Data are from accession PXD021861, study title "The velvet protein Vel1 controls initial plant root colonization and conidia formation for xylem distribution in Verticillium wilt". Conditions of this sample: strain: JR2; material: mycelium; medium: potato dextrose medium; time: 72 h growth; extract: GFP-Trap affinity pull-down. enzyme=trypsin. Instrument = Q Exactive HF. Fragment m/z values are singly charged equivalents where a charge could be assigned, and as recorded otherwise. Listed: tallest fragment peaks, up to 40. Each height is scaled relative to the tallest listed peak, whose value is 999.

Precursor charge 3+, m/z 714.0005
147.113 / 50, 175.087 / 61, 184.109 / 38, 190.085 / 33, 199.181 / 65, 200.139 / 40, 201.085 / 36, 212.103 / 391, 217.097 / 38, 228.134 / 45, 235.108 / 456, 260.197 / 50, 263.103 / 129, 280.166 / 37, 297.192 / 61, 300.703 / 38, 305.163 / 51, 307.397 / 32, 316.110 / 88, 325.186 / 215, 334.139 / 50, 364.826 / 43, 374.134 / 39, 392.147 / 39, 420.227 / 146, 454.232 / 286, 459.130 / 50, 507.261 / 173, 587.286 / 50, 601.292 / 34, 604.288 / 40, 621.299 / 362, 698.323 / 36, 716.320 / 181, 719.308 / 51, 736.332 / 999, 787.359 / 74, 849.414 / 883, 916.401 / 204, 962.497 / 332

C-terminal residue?
That is lysine (K).

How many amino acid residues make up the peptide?
It contains 18 residues.

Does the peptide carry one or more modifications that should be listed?
Yes, the peptide is modified: carbamidomethylation on C16.

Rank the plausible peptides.
DFPNIEFDAELLDNSC[Carbamidomethyl]LK, near certain, 99%

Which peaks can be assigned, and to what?
147.11: y1, 184.11: PN-CO internal, 200.14: NI-CO internal, 201.09: AE internal, 212.10: PN internal, 228.13: NI internal, 235.11: a2, 260.20: y2, 263.10: b2, 325.19: PNI internal, 334.14: FDA internal, 374.13: EFD-H2O internal, 392.15: EFD internal, 420.23: y3, 454.23: PNIE internal, 507.26: y4, 587.29: b5, 621.30: y5, 698.32: b6-H2O, 716.32: b6, 719.31: y6-NH3, 736.33: y6, 849.41: y7, 962.50: y8

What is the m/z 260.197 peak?
Peak m/z 260.197 -> y2: the last 2 residues (LK), charge 1+.

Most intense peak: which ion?
The peak at m/z 736.332 is y6: the last 6 residues (DNSCLK), charge 1+.

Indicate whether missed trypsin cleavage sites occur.
Zero missed sites.